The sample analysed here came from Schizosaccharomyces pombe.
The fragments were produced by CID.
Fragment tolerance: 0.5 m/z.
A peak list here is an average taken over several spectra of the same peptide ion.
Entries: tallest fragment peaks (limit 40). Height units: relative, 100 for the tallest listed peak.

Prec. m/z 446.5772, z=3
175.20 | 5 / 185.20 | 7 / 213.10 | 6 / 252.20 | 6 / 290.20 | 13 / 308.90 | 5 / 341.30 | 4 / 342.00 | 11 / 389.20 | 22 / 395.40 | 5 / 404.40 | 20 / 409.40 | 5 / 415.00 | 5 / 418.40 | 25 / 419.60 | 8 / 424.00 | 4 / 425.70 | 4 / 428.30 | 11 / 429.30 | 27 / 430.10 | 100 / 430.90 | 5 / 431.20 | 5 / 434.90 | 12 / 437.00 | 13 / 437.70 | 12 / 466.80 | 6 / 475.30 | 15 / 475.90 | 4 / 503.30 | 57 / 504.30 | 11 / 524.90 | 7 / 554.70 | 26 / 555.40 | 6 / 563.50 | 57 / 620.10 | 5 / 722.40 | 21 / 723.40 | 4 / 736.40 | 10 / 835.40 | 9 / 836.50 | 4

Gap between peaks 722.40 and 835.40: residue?
The gap amounts to 113.00; the matching residue is leucine or isoleucine (L/I) at residue mass 113.08.

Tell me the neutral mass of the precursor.
1336.710 Da, calculated as (m/z − 1.00728) × 3.

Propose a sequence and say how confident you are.
VIVHSDALNVDR
Confidence: confident, 99%

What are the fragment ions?
175.20 -> y1, 185.20 -> a2, 213.10 -> b2, 252.20 -> y4(2+), 290.20 -> y2, 308.90 -> y5(2+), 389.20 -> y3, 409.40 -> b8-H2O(2+), 418.40 -> b8(2+), 475.30 -> b9(2+), 503.30 -> y4, 504.30 -> y4+i, 524.90 -> b10(2+), 563.50 -> y10(2+), 620.10 -> y11(2+), 722.40 -> b7, 723.40 -> b7+i, 835.40 -> b8, 836.50 -> b8+i

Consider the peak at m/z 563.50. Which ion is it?
The signal at m/z 563.50 corresponds to y10(2+), namely the last 10 residues (VHSDALNVDR), charge 2+.

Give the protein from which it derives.
Probable nicotinate phosphoribosyltransferase (SPAC1486.06, Q9UTK3), residues 316 to 327.

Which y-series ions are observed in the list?
y1, y2, y3, y4, y5, y10 and y11.

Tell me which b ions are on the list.
b2, b7, b8, b9 and b10.